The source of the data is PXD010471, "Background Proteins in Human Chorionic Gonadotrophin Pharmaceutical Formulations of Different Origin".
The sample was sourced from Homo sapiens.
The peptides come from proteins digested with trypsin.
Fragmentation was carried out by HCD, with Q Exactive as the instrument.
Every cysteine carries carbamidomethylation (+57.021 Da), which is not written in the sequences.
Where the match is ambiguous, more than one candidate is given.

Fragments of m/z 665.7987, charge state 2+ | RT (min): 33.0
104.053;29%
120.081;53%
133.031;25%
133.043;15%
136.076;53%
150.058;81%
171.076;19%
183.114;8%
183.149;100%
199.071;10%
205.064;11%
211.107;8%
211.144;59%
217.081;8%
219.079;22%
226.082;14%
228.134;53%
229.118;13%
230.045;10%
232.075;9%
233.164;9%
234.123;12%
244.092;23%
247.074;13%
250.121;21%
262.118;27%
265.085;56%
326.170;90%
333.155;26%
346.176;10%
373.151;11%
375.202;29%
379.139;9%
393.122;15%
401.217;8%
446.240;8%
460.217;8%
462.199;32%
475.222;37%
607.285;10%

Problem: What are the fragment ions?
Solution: 104.053 imm(M); 120.081 imm(F); 133.043 imm(C(cam)); 136.076 imm(Y); 150.058 y_1; 211.107 b_2-NH3; 228.134 b_2; 247.074 y_2-H2O; 265.085 y_2; 326.170 int(PLD); 333.155 int(NFA); 375.202 b_3; 446.240 b_4; 475.222 y_4

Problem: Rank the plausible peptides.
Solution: INFACSYPLDM - secure, 99%

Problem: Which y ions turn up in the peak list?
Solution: y1, y2 and y4.